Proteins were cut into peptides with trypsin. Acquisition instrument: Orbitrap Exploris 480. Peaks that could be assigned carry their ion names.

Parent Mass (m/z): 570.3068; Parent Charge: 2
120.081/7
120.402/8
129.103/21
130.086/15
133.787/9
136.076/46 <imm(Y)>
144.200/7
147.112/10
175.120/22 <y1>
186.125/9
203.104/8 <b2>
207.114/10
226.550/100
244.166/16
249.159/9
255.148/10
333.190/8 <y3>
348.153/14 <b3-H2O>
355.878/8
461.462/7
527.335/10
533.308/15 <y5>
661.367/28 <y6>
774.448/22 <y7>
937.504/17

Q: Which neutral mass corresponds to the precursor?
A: With 1.00728 as the proton mass, (m/z − 1.00728) × 2 = 1138.599 Da.

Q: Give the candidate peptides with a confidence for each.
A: {"TTYLQTVASR": "very high"}

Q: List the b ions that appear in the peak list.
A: b2.

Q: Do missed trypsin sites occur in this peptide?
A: Missed sites: 0.